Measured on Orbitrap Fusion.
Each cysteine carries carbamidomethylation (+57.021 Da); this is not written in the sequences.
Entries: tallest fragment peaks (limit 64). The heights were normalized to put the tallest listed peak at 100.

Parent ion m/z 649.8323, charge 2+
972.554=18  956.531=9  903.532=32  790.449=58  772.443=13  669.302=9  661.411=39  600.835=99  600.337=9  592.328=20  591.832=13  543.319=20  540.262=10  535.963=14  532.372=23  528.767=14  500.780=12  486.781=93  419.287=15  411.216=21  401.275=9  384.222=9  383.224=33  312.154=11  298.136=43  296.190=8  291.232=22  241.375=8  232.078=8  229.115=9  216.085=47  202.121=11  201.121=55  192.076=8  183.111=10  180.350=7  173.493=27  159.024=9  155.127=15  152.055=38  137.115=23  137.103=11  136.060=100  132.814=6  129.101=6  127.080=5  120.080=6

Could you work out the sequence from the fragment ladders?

Precursor record: m/z 649.8323 | charge 2+ | neutral mass 1297.650 Da.

Stepping through the y ions from the C-terminus, beginning from water plus a proton (19.018):
y1 155.127: +136.109 = K(+8.01)
y2 291.232: +136.105 = K(+8.01)
y3 419.287: +128.055 = Q
y4 532.372: +113.085 = L/I
y5 661.411: +129.039 = E
y6 790.449: +129.038 = E
y7 903.532: +113.083 = L/I
MH+ minus the last y ion: 395.13 = a stretch that the mass alone does not identify

Together the steps give {395.13}LEELQK(+8.01)K(+8.01), with each open stretch written as its mass. I and L are not distinguished.

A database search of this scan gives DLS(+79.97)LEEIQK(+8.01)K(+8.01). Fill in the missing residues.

395.13: DLS(+79.97), 395.109 by calculation
Whole peptide: calculated 1297.650 Da, measured 1297.650.

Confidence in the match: 99%
Annotation:
  600.835 precursor-H3PO4(2+)
  486.781 y8-H3PO4(2+)
  790.449 y6
  201.121 a2
  298.136 b3-H3PO4
  661.411 y5
  903.532 y7
  137.115 y1-H2O
  532.372 y4
  291.232 y2
  411.216 b4-H3PO4
  543.319 y9-H3PO4(2+)
  972.554 y8-H3PO4
  155.127 y1
  419.287 y3
  772.443 y6-H2O
  202.121 a2 iso1
  540.262 b5-H3PO4
  669.302 b6-H3PO4
  229.115 b2
  401.275 y3-H2O